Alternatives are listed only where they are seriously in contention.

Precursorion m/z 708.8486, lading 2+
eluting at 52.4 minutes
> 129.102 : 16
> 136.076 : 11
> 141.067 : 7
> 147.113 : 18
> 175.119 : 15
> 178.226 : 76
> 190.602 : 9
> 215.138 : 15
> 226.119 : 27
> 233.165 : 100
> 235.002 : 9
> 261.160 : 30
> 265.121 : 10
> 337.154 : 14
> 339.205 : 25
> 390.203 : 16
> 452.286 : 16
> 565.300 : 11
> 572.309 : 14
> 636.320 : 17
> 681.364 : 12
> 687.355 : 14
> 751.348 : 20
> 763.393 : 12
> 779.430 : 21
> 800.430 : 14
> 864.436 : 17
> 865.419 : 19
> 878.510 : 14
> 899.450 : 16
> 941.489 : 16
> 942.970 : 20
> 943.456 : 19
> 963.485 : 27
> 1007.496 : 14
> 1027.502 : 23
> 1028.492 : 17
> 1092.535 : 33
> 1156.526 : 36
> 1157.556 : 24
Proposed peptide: FLEYLDM(ox)GWVK
Match confidence: 98%
Also possible: none in contention
Mods: oxidation on M7 | Formula: C68H97N13O18S | Precursor error: +2.2 ppm | Matched intensity: 42% | Measured neutral mass: 1415.683 Da | Order not shown by the fragments: F1-L2, M7-V10
Peak annotations: 147.113: y1; 636.320: y5; 751.348: y6; 864.436: y7; 1027.502: y8; 1156.526: y9; 261.160: b2; 390.203: b3; 129.102: y1-H2O; 800.430: y7-CH4SO; 1092.535: y9-CH4SO; 233.165: a2; 136.076: Y immonium

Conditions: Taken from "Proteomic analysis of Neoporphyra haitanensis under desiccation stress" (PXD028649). Material from Pyropia haitanensis was analysed. Conditions of this sample: material: thalli; treatment: hydrated (control). Proteins were cut into peptides with trypsin. The measurements used Orbitrap Fusion Lumos as the mass spectrometer and HCD for fragmentation.